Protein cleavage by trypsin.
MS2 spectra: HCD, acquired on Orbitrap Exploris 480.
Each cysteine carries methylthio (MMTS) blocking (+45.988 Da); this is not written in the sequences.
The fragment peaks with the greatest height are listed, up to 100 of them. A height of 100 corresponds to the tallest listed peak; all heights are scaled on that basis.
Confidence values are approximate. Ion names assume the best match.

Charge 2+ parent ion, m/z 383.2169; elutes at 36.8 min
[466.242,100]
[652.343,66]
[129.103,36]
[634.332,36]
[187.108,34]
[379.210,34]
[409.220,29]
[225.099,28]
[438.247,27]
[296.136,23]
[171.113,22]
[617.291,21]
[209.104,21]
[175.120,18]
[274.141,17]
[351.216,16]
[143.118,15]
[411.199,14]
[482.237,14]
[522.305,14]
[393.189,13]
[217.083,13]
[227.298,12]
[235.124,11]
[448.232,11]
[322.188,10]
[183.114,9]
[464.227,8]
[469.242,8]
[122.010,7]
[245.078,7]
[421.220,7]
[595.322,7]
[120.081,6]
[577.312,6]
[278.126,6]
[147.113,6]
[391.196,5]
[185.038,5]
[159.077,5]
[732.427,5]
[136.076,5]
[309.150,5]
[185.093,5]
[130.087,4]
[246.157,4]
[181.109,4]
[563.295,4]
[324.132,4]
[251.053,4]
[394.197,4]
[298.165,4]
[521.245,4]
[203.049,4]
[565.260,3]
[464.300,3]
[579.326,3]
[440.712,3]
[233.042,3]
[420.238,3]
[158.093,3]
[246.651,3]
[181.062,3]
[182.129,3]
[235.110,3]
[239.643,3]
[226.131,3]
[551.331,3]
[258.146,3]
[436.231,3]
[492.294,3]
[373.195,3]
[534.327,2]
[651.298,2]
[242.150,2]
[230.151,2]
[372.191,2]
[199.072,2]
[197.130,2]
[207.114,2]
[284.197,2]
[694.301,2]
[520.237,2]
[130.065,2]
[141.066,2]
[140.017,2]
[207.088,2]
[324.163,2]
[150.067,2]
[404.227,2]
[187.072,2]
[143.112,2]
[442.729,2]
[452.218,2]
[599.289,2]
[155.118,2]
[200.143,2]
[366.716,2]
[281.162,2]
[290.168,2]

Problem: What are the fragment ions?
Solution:
652.34: y7
634.33: y7-H2O
187.11: y2
379.21: internal-GIAH
409.22: internal-IAHS
296.14: internal-AHS
171.11: b2
274.14: y3
143.12: a2
411.20: y4
482.24: y5
393.19: y4-H2O
322.19: internal-IAH
464.23: y5-H2O
595.32: y6
577.31: y6-H2O
278.13: internal-AHS-H2O
298.17: y6^2
464.30: a5
579.33: b6
246.65: b5^2
551.33: a6
492.29: b5
242.15: internal-GIA
284.20: b3
281.16: b6-H2O^2
290.17: b6^2

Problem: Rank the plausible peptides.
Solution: IGIAHSPA - very strong

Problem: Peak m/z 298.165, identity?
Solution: The signal at m/z 298.165 corresponds to y6^2, namely the last 6 residues (IAHSPA), charge 2+.